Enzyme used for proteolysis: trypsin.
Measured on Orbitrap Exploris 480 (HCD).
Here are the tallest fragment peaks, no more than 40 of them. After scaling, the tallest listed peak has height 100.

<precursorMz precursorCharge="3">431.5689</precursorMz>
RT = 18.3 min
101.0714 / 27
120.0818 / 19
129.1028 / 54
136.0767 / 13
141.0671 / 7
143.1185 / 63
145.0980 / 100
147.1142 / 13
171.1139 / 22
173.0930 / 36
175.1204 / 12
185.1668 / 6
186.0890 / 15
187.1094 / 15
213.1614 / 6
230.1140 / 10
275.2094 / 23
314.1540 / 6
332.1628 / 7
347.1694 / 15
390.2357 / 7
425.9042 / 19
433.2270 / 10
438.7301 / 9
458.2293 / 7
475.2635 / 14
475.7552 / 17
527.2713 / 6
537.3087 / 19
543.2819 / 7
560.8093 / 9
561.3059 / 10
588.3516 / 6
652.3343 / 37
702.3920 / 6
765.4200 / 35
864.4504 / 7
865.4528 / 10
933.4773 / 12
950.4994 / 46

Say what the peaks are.
y1 +K 147.1142 | y2 +K 275.2094 | y3 +D 390.2357 | y4 +F 537.3087 | y5 +D 652.3343 | y6 +I 765.4200 | y8 +GQ 950.4994 | y8²⁺ 475.7552 | y10²⁺ +GI 560.8093 | b2 +TA 173.0930 | b3 +G 230.1140 | y1-H2O 129.1028 | y3-NH3²⁺ 187.1094 | y7-NH3²⁺ 438.7301 | y8-NH3 933.4773 | a2 145.0980 | int(GI-CO) 143.1185 | int(GI) 171.1139 | int(GQ) 186.0890 | Q immonium 101.0714 | F immonium 120.0818 | y10²⁺ M+1 561.3059

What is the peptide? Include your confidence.
TAGIGQIDFDKK (confidence 99%)

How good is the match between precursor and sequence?
The calculated m/z equals 431.5663; accordingly, the error equals +5.9 ppm.